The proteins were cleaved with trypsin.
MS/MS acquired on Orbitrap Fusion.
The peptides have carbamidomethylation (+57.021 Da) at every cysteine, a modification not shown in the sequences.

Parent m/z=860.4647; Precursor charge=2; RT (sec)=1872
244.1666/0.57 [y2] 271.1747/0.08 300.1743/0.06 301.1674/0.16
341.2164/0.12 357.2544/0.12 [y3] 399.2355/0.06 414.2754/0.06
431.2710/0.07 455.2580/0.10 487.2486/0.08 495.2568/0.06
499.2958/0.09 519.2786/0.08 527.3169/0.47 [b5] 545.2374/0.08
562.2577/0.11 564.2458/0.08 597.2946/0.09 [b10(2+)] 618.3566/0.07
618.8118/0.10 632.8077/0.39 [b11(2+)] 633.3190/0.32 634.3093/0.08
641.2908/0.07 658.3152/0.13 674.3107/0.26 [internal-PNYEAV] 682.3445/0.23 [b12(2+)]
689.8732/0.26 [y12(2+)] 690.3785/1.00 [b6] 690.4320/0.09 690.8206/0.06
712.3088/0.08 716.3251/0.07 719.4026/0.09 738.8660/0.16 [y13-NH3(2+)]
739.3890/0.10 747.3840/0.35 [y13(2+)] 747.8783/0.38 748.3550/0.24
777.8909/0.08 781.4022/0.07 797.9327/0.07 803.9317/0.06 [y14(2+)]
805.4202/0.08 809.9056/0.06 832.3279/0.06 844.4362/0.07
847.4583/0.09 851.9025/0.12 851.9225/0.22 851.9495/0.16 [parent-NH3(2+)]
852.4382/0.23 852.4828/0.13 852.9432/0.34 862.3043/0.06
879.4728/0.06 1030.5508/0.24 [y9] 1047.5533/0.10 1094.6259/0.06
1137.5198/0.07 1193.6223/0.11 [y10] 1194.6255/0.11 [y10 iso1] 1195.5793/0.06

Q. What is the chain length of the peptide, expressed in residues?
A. The peptide has 15 residues.

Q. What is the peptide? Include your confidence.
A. LIDGKYPNYEAVIPK, very strong
Another precursor seems to contribute: LLNNGYAEQTGFAVPK (2+), giving b3 341.2164, b4 455.2580, y6 618.3566, y7 719.4026